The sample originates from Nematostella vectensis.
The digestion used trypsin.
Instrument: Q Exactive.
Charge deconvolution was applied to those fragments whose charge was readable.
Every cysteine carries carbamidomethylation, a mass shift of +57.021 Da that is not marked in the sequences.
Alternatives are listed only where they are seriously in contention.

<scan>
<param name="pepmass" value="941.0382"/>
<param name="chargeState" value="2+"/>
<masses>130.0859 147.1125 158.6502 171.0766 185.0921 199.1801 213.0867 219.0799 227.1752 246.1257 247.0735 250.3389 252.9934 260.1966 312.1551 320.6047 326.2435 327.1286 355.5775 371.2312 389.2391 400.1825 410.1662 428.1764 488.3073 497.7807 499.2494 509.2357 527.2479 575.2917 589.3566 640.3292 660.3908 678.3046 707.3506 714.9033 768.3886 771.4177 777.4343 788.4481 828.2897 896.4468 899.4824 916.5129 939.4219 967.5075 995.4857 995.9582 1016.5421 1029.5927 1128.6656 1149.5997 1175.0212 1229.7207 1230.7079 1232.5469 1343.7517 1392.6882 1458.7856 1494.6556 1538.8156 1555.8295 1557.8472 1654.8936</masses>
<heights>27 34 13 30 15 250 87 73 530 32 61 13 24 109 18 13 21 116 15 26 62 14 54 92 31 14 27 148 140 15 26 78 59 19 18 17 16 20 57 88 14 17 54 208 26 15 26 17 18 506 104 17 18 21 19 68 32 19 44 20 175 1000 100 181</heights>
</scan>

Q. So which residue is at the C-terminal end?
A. K, lysine.

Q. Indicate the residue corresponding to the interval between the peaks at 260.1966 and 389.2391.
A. The spacing of 129.0425 matches glutamate (E), whose residue mass is 129.0426.

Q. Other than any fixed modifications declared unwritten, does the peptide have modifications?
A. No modifications to list.

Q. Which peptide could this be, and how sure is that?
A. LLVPDNTVIQQATVELK (0.99)

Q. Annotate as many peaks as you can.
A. [(130.0859, "y1-NH3"), (147.1125, "y1"), (185.0921, "internal-PD-CO"), (199.1801, "a2"), (213.0867, "internal-PD"), (227.1752, "b2"), (260.1966, "y2"), (312.1551, "internal-VPD"), (326.2435, "b3"), (327.1286, "internal-PDN"), (371.2312, "y3-H2O"), (389.2391, "y3"), (428.1764, "internal-PDNT"), (488.3073, "y4"), (527.2479, "internal-PDNTV"), (589.3566, "y5"), (640.3292, "internal-PDNTVI"), (660.3908, "y6"), (771.4177, "y7-NH3"), (788.4481, "y7"), (899.4824, "y8-NH3"), (916.5129, "y8"), (1029.5927, "y9"), (1128.6656, "y10"), (1343.7517, "y12"), (1458.7856, "y13"), (1538.8156, "y14-NH3"), (1555.8295, "y14"), (1654.8936, "y15")]

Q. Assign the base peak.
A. The m/z 1555.8295 peak is y14, meaning the last 14 residues (PDNTVIQQATVELK), charge 1+.

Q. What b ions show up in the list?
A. b2 and b3.